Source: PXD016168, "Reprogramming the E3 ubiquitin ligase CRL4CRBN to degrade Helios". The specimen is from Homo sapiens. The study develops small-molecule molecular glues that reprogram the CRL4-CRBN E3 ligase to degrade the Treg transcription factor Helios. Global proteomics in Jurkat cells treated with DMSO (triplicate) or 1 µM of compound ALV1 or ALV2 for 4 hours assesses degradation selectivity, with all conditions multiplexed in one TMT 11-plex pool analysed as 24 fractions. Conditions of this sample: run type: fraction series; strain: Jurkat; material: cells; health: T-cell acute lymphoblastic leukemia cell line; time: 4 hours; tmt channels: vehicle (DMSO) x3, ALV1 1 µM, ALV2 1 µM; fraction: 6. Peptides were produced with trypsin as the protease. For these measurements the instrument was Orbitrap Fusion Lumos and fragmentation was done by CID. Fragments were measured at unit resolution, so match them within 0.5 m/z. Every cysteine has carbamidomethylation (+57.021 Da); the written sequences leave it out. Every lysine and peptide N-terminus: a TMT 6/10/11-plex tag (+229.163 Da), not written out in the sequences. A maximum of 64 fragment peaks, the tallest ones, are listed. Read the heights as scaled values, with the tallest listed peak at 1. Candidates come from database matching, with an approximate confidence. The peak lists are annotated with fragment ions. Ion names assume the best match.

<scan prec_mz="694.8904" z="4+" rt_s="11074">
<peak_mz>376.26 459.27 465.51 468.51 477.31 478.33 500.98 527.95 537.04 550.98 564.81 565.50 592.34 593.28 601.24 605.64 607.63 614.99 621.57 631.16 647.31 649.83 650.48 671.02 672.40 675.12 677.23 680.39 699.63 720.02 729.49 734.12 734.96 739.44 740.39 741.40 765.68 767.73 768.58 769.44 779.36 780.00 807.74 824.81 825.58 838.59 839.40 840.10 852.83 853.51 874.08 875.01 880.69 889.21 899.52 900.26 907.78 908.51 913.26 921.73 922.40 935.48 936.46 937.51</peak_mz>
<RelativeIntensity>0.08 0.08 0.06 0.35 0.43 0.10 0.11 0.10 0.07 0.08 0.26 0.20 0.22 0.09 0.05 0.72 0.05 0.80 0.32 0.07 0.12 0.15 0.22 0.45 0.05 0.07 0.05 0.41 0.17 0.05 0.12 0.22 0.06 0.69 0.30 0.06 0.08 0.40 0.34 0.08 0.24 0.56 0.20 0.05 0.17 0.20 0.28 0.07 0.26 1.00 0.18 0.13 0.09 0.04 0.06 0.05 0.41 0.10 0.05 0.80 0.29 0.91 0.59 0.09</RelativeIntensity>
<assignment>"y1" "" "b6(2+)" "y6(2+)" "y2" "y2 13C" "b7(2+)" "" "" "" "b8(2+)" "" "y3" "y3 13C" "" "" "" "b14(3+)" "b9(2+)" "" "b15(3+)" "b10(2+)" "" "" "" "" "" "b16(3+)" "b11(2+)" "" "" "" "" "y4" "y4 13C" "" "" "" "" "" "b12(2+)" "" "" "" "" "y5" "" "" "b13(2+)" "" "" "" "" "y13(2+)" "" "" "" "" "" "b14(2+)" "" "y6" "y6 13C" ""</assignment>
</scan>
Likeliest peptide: RLPYGLAQIGVCFHPVFDTK
How sure: confident
Formula: C124[13C]8H204N30[15N]2O31S | Calculated monoisotopic mass: 2775.5300 Da | Error: +0.9 ppm | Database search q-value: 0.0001 | Organism: Homo sapiens | Order taken from the database: R1-L6